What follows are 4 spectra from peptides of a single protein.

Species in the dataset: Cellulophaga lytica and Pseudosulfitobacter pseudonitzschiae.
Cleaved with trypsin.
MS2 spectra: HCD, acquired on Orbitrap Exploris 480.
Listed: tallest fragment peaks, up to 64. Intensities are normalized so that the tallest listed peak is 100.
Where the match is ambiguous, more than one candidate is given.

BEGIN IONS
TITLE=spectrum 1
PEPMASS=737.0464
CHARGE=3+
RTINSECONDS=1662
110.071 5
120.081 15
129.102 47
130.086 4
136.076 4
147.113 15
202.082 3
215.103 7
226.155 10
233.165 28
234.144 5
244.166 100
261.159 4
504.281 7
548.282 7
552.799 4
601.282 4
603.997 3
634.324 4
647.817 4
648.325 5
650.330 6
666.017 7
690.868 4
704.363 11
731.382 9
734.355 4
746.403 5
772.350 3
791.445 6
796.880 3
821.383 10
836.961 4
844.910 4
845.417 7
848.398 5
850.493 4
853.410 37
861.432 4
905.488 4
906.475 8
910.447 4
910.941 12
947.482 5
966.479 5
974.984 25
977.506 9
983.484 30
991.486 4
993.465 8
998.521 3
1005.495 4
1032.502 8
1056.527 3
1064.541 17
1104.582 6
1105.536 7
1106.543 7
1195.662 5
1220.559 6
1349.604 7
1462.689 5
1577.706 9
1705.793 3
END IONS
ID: FIKDLEDNGLSADYIRDPK - 99%
Fragment ions: 120.081 F immonium; 129.102 y1-H2O; 130.086 y1-NH3; 136.076 Y immonium; 147.113 y1; 226.155 y2-H2O; 233.165 a2; 244.166 y2; 261.159 b2; 504.281 b4; 548.282 int DYIR; 650.330 y17^3+; 746.403 b6; 791.445 y6; 796.880 y14^2+; 844.910 y15-NH3^2+; 845.417 y15-NH3^2+ 13C; 861.432 b7; 906.475 y7; 910.941 y16^2+; 966.479 y17-NH3^2+; 974.984 y17^2+; 977.506 y8; 983.484 b17^2+; 1032.502 b9; 1064.541 y9

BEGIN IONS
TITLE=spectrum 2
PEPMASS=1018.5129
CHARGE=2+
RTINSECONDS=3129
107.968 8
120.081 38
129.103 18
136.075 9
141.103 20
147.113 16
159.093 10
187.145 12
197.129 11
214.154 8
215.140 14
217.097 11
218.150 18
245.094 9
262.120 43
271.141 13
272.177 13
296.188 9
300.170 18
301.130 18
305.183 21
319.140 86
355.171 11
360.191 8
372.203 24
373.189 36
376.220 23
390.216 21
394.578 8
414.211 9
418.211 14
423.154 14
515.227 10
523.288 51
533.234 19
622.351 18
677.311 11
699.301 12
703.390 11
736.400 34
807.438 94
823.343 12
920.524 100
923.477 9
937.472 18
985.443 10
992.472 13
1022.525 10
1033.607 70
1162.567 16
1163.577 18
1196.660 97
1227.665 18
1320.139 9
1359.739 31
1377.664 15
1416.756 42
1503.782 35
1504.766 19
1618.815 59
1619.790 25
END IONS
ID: FNGVDSGYYIIANVFASAK - 99%
Fragment ions: 120.081 F immonium; 129.103 y1-H2O; 136.075 Y immonium; 147.113 y1; 218.150 y2; 245.094 b2-NH3; 262.120 b2; 271.141 int NGV; 301.130 b3-H2O; 305.183 y3; 319.140 b3; 376.220 y4; 390.216 a4; 418.211 b4; 423.154 int DSGY; 515.227 b5-H2O; 523.288 y5; 533.234 b5; 622.351 y6; 736.400 y7; 807.438 y8; 920.524 y9; 1033.607 y10; 1196.660 y11; 1359.739 y12; 1416.756 y13; 1503.782 y14; 1618.815 y15

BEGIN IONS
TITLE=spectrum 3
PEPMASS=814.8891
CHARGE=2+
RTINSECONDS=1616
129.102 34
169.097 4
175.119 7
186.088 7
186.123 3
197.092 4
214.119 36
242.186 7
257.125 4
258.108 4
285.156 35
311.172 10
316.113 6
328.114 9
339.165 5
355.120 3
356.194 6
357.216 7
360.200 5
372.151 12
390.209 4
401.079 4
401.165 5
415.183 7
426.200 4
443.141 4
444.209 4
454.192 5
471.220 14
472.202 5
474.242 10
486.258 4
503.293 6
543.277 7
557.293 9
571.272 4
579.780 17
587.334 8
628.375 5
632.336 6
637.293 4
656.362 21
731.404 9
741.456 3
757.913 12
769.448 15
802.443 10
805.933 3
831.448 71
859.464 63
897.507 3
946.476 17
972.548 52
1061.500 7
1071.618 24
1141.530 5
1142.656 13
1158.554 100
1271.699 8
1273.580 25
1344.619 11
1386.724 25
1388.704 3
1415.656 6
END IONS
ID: VNAADPDDPFLNGQR - 99%
Fragment ions: 175.119 y1; 186.088 int NA; 186.123 a2; 197.092 b2-NH3; 214.119 b2; 257.125 int NAA; 258.108 int AAD; 285.156 b3; 328.114 int DPD; 339.165 b4-NH3; 356.194 b4; 360.200 y3; 372.151 int NAAD; 443.141 int DPDD; 454.192 b5-NH3; 471.220 b5; 474.242 y4; 571.272 y10-NH3^2+; 579.780 y10^2+; 637.293 y11^2+; 831.448 y7; 946.476 y8; 1061.500 y9; 1141.530 y10-NH3; 1158.554 y10; 1273.580 y11; 1344.619 y12; 1415.656 y13
Likely interfering peptide: IKDEAVIGAVELSQR (2+, m/z 814.46): 242.186 b2; 357.216 b3; 390.209 y3; 486.258 b4; 503.293 y4; 557.293 b5; 632.336 y5; 656.362 b6; 731.404 y6; 769.448 b7; 802.443 y7; 859.464 y8; 897.507 b9; 972.548 y9; 1071.618 y10; 1142.656 y11; 1271.699 y12; 1386.724 y13

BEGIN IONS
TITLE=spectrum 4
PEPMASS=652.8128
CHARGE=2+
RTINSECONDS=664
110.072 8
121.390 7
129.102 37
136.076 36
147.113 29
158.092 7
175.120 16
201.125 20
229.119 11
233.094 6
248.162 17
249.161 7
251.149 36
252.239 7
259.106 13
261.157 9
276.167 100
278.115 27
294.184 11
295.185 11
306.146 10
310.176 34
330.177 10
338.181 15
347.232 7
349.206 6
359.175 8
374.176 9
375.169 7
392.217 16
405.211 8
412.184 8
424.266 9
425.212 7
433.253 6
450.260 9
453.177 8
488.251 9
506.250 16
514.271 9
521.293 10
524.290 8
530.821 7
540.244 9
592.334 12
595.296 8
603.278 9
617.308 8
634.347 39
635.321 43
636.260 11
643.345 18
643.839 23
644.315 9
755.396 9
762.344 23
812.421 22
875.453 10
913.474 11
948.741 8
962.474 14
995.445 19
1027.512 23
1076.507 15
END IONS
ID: YNNTGYAATTTK - 99%
Fragment ions: 129.102 y1-H2O; 136.076 Y immonium; 147.113 y1; 248.162 y2; 278.115 b2; 306.146 int YAA; 349.206 y3; 450.260 y4; 521.293 y5; 592.334 y6; 755.396 y7; 812.421 y8; 913.474 y9; 1027.512 y10

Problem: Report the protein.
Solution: Putative membrane protein (Celly_1321, F0RHA7, Cellulophaga lytica).

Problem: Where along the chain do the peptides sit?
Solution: VNAADPDDPFLNGQR (129-143), FIKDLEDNGLSADYIRDPK (498-516), YNNTGYAATTTK (564-575), FNGVDSGYYIIANVFASAK (612-630).

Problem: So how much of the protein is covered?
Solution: Of 697 residues, they cover 65 (9%).